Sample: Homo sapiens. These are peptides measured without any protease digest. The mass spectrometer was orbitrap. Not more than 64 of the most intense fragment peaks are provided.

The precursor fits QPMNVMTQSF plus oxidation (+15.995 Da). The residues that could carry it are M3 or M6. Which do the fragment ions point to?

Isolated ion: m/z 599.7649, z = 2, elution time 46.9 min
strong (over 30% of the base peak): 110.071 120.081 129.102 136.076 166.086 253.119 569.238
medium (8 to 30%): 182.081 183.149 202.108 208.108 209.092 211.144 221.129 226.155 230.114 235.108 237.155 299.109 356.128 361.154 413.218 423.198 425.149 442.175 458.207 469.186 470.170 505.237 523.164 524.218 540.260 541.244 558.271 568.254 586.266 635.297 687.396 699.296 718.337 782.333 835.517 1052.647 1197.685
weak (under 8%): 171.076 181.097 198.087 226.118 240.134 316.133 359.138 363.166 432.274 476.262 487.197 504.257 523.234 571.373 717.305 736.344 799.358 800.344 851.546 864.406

The peptide is QPM[+15.9949]NVMTQSF, with the modification on M3. It is M3, and not M6, that fits b4 at 487.197 and b5 at 586.266.

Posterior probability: 0.99
Labelled peaks: y1 (166.086); y2 (253.119); b2 (226.118); b4 (487.197); b5 (586.266); b6 (717.305); y2-H2O (235.108); y3-H2O (363.166); b2-H2O (208.108); b2-NH3 (209.092); b3-NH3 (356.128); b4-CH4SO (423.198); b4-H2O (469.186); b4-NH3 (470.170); b5-H2O (568.254); b5-NH3 (569.238); b6-H2O (699.296); b7-H2O (800.344); a5 (558.271); int. TQ (230.114); int. PM[+15.9949]N (359.138); int. M[+15.9949]NV (361.154); int. PM[+15.9949]NV (458.207); imm F (120.081)